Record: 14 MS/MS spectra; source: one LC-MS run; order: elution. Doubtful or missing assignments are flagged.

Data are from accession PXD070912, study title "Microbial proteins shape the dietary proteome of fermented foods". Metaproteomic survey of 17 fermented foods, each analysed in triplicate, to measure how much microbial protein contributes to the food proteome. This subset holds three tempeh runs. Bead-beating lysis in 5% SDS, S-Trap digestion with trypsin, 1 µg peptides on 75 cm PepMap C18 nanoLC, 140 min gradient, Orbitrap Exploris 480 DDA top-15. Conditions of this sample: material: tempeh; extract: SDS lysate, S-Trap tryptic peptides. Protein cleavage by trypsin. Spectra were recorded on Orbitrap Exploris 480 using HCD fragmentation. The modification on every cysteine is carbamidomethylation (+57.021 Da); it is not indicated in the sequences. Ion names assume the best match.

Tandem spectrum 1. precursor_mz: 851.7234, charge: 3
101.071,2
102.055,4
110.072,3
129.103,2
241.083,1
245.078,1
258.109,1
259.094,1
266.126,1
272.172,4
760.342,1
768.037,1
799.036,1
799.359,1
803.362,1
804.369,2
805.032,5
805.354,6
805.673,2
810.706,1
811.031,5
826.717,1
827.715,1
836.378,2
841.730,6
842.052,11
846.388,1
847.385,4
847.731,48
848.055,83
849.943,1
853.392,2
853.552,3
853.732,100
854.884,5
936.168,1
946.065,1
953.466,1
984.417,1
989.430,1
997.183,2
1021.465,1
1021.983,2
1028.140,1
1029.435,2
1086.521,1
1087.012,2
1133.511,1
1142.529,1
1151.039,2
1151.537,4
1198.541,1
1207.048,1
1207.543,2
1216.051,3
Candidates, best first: not identified

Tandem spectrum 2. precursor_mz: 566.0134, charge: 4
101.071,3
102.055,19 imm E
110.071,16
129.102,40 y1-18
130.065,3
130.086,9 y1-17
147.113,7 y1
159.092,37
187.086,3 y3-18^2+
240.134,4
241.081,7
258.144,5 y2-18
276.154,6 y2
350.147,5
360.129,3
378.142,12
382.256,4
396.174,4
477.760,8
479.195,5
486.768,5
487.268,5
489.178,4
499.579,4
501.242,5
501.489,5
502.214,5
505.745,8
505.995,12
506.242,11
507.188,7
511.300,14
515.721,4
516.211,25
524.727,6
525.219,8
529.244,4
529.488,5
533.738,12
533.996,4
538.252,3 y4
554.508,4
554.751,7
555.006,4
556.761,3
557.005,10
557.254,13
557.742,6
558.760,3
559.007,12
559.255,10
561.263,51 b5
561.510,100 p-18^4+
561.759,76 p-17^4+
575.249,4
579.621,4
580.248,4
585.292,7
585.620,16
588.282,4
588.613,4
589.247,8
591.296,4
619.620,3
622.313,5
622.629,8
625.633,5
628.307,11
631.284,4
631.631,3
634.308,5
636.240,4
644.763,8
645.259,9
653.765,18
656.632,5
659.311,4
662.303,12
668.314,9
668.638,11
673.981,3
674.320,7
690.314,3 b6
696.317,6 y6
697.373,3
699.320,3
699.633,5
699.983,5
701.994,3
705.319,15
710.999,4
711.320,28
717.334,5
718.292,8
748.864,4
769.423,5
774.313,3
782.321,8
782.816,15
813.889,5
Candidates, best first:
1. TVSICETCSIAIETTGFDEK: 0.35
2. other: 0.65

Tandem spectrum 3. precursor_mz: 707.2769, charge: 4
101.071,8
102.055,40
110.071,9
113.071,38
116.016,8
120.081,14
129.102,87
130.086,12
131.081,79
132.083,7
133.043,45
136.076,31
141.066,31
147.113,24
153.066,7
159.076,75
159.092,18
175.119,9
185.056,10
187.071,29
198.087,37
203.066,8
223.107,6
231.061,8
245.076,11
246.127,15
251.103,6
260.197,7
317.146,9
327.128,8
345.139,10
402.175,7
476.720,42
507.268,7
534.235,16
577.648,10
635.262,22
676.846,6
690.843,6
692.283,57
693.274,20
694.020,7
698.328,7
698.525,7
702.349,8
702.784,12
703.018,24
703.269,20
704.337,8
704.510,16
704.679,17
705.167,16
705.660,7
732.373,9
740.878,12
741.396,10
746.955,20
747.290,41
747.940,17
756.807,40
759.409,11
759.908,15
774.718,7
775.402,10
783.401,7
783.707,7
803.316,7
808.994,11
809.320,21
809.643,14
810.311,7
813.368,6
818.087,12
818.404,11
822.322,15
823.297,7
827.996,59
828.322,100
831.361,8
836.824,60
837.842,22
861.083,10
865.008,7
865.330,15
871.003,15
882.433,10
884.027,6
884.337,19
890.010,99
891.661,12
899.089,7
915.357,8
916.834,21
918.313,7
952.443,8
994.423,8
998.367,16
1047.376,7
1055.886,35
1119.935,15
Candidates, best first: no peptide assigned

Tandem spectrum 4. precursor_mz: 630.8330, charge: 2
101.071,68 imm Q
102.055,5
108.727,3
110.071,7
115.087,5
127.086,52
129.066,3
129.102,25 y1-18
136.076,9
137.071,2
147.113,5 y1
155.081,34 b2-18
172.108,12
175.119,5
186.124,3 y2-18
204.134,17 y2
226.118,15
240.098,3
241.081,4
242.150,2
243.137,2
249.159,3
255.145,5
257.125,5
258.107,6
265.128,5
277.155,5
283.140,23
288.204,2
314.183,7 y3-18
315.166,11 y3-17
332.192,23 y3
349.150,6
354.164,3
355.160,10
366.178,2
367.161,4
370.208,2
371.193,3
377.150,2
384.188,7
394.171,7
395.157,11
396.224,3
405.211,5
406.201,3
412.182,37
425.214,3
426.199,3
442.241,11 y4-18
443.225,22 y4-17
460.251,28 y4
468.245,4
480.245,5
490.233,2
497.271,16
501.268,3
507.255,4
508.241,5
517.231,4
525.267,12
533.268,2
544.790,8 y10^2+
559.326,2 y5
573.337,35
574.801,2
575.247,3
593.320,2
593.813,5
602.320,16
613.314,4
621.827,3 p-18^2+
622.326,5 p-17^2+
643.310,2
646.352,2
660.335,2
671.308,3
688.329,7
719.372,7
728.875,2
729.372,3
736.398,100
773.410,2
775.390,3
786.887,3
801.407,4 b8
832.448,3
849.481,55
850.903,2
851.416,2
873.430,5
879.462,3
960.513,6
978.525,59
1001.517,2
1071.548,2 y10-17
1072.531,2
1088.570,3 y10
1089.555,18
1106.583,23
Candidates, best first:
1. TADMIAVVQQGK: 0.85
2. other: 0.15
PTMs: none
Cleavages seen: 6 of 11

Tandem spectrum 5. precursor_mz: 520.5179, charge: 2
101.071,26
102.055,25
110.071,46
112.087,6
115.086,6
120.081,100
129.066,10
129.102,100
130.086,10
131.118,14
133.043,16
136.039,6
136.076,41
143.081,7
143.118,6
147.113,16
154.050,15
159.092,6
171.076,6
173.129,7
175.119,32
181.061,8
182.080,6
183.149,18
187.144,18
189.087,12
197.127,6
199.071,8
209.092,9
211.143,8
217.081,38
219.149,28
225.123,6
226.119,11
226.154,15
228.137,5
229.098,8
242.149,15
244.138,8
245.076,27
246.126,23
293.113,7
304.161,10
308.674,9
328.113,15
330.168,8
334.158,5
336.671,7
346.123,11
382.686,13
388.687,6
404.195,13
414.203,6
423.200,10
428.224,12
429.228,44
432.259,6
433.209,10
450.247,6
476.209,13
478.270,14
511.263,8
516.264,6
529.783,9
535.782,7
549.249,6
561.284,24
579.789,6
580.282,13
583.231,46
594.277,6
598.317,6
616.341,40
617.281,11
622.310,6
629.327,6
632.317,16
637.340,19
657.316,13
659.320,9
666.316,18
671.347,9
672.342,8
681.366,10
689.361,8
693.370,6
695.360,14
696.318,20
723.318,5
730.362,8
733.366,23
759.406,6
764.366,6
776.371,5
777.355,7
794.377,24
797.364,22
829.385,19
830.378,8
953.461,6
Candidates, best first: none found

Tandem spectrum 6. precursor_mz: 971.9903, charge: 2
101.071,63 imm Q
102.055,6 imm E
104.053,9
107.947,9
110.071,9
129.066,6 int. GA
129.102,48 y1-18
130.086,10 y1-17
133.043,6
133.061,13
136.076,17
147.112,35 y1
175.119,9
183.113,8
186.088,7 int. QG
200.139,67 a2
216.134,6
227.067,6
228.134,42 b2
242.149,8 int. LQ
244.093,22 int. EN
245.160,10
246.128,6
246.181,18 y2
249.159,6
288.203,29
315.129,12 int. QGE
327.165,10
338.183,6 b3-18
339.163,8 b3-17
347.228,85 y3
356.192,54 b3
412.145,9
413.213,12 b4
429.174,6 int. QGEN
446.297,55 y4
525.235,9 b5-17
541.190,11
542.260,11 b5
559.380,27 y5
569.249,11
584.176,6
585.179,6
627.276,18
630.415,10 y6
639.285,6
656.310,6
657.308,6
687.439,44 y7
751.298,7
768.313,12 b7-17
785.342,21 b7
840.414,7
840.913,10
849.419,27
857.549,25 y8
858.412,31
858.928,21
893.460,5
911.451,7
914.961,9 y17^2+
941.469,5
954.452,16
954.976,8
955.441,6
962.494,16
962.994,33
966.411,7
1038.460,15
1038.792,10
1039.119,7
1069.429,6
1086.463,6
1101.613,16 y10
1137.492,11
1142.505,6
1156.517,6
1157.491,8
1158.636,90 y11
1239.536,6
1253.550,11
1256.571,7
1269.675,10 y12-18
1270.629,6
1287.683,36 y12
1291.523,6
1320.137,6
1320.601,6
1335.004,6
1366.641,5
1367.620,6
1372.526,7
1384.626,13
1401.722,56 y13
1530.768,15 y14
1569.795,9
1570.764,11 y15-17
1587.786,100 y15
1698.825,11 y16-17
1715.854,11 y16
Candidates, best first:
1. NLQGENEGEDK(ac)GAIVTVK: 0.99
PTMs: acetylation on K11
Cleavages seen: 16 of 17

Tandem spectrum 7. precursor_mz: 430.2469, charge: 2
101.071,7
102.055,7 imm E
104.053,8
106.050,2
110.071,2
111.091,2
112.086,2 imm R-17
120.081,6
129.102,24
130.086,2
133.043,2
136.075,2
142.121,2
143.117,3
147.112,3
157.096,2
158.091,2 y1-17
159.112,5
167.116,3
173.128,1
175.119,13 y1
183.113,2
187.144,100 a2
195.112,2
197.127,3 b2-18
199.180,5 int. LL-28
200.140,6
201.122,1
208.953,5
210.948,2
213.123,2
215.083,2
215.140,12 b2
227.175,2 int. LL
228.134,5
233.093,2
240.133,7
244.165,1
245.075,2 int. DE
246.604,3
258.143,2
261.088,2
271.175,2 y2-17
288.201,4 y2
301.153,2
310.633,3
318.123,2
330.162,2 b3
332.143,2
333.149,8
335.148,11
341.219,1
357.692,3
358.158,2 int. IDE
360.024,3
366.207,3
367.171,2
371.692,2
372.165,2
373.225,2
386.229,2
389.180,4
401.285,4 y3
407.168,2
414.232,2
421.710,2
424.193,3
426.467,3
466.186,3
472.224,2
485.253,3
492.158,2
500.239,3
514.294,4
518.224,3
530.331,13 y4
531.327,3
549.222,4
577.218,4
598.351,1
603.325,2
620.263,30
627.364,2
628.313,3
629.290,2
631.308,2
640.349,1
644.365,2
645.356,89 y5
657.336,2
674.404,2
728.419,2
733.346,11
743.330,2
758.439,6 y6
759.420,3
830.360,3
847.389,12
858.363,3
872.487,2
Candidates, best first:
1. TIDELLR: 0.95
PTMs: none
Cleavages seen: 6 of 6

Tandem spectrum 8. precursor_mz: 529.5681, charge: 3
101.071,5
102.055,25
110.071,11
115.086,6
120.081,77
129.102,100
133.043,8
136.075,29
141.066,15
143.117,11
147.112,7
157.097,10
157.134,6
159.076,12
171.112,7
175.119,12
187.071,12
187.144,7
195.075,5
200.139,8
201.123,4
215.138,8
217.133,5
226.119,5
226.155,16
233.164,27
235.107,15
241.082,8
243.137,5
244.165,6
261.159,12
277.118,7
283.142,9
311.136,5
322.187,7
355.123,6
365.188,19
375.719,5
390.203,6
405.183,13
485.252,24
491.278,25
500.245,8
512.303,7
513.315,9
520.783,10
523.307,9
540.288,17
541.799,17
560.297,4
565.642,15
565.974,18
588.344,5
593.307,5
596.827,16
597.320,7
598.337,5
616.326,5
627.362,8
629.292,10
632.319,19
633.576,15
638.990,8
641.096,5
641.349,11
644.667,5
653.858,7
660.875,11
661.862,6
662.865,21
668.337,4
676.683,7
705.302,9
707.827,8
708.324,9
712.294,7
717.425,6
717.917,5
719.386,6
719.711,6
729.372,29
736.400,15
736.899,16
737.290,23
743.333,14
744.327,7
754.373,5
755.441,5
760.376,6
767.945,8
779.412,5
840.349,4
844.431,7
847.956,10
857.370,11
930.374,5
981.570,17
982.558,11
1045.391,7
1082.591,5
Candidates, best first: unassigned
Part of the spectrum fits: VREDENNPFYFR, charge 3, m/z 529.25; its peaks: 175.119 y1 | 322.187 y2 | 485.252 y3 | 500.245 b4 | 629.292 b5 | 632.319 y4 | 729.372 y5 | 743.333 b6 | 857.370 b7

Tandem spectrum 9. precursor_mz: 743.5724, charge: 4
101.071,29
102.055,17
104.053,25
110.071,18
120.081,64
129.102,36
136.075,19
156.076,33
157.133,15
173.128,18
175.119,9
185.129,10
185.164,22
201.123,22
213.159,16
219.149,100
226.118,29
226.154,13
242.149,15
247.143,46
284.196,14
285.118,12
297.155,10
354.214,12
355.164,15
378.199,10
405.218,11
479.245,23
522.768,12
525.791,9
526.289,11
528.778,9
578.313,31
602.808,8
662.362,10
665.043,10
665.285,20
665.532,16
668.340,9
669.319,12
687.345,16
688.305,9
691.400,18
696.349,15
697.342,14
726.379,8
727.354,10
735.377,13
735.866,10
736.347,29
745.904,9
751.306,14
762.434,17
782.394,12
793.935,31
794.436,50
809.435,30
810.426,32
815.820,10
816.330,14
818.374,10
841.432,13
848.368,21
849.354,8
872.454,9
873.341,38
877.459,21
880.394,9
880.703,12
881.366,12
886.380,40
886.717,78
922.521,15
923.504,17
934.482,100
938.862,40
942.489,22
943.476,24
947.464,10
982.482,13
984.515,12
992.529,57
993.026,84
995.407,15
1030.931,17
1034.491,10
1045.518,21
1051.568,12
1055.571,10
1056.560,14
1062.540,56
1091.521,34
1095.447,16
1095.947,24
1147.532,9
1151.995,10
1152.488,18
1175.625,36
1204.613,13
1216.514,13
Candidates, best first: not identified
Part of the spectrum fits: FVPKQPNMILQGDAIVTSSGK, charge 3, m/z 744.07; its peaks: 247.143 b2 | 378.199 y4 | 479.245 y5 | 578.313 y6 | 691.400 y7 | 762.434 y8 | 877.459 y9 | 934.482 y10 | 942.489 b8 | 1055.571 b9 | 1062.540 y11 | 1175.625 y12

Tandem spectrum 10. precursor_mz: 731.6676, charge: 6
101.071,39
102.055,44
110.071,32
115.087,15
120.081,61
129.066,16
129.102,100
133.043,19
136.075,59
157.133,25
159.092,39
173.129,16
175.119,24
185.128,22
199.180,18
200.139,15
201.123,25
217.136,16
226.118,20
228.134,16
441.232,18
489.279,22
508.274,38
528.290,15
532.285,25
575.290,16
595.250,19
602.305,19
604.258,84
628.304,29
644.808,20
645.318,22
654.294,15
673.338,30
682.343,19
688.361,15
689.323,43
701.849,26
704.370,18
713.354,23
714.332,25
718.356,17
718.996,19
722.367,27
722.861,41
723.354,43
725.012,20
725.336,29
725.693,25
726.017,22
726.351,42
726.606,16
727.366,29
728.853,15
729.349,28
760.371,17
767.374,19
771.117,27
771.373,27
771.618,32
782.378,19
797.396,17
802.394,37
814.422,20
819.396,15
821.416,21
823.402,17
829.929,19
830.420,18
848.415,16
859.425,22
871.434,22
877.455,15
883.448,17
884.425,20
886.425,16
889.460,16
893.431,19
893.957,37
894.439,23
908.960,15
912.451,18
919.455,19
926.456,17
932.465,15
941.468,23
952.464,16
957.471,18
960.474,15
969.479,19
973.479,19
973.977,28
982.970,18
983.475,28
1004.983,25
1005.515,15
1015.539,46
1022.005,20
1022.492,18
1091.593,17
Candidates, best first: none found

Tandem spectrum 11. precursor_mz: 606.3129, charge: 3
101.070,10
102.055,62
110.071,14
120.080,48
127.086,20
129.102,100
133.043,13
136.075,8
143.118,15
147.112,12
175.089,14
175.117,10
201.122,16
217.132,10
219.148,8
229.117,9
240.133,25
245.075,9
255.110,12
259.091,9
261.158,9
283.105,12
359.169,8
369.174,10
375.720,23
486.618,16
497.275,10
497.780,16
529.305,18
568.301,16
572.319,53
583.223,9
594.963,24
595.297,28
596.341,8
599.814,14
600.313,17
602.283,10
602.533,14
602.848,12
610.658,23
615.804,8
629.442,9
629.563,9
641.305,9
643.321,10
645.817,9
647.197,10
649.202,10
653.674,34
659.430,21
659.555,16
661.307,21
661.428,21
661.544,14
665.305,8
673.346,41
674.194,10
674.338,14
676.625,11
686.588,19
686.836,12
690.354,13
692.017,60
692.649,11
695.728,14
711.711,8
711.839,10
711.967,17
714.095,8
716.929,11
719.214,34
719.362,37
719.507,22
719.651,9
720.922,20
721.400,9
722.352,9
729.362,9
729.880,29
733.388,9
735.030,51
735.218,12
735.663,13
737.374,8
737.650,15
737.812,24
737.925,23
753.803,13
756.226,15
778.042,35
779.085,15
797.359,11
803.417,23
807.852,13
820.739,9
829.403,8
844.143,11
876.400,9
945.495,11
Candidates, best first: not identified

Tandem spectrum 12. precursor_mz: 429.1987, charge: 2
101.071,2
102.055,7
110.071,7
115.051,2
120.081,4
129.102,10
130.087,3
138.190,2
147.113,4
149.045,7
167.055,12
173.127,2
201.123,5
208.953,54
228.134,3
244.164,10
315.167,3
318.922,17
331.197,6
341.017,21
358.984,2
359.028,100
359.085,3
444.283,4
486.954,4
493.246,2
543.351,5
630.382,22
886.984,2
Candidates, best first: no confident match

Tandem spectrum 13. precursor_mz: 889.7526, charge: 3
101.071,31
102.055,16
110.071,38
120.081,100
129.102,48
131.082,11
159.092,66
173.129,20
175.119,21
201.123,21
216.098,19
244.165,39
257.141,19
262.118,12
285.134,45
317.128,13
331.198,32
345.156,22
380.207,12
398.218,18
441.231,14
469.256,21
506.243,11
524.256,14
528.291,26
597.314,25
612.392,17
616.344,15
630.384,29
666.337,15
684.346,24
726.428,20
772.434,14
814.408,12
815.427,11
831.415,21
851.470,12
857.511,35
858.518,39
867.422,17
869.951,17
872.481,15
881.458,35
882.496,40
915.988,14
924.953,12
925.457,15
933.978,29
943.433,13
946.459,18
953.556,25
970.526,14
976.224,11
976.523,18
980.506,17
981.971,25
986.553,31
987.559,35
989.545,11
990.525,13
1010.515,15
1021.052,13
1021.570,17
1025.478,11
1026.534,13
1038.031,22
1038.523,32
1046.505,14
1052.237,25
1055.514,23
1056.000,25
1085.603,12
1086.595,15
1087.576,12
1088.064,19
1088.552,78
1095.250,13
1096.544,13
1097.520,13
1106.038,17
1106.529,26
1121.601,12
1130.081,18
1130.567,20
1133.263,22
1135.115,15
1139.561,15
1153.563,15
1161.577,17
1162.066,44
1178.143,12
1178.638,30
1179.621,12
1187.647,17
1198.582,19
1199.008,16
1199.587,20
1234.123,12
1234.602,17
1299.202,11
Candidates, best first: no confident match
Part of the spectrum fits: HFLAQSFNTNEDIAEKLQSPDDERKQIVTVEGGLSVISPK, charge 5, m/z 888.86; its peaks: 244.165 y2 | 285.134 b2 | 331.198 y3 | 398.218 b3 | 469.256 b4 | 597.314 b5 | 630.384 y6 | 684.346 b6 | 831.415 b7 | 857.511 y9 | 986.553 y10 | 1046.505 b9

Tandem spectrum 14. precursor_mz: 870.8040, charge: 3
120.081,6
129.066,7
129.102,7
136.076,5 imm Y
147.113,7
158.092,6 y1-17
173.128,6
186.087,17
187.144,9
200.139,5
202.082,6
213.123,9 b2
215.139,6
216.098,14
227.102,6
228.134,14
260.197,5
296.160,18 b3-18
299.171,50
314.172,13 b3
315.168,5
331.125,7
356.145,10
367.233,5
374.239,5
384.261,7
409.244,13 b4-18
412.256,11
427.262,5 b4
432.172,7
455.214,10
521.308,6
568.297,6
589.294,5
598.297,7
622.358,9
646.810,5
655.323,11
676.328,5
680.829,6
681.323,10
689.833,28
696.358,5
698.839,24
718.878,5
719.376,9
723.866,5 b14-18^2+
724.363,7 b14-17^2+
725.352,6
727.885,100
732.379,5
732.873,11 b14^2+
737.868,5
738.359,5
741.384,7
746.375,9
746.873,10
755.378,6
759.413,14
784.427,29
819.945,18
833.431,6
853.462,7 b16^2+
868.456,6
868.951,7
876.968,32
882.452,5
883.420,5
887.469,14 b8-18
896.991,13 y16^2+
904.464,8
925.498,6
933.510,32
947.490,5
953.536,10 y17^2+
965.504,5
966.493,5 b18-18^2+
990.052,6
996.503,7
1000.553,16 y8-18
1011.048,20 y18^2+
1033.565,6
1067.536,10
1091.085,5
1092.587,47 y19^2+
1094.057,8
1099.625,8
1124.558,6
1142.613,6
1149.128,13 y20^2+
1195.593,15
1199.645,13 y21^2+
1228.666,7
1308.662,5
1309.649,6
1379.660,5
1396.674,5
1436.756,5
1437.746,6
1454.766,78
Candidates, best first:
1. (ac)-AVTLYDLSSSSGLKKLDEYLLPR: 0.90
PTMs: acetylation on the N-terminus
Cleavages seen: 8 of 22